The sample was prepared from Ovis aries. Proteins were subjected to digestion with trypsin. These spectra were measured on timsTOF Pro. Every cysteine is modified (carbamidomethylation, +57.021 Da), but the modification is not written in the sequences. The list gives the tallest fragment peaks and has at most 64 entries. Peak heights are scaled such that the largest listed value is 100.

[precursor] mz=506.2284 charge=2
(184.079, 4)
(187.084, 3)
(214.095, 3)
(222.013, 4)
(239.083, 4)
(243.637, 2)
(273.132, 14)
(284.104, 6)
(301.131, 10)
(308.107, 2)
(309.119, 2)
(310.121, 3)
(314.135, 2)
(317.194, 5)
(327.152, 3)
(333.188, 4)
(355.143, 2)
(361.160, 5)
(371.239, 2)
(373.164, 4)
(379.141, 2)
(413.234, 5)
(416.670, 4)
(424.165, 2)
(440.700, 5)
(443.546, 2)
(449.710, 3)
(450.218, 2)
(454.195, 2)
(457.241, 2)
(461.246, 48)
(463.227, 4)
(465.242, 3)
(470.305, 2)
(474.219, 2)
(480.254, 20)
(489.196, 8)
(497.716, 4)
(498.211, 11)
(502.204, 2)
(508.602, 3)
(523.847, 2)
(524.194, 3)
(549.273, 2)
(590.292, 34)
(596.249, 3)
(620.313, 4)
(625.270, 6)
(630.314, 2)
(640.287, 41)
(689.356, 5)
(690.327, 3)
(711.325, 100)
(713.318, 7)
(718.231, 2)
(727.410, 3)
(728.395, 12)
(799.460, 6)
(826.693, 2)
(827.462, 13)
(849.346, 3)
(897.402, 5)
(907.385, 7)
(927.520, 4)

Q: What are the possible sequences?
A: {"NWACFTGR": 0.99}

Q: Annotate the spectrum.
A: 333.19 is y3 +TGR, 480.25 is y4 +F, 640.29 is y5 +C, 711.33 is y6 +A, 897.40 is y7 +W, 301.13 is b2 +NW, 463.23 is y4-NH3, 284.10 is b2-NH3, 355.14 is b3-NH3, 273.13 is a2, 497.72 is prec-NH3^2, 308.11 is int CF, 379.14 is int ACF
Further peaks fit a co-eluting peptide: TIRDLEVVEGSAAR (3+, m/z 505.94): 317.19 is y3, 371.24 is b3, 461.25 is y5, 590.29 is y6, 689.36 is y7, 728.40 is b6, 827.46 is b7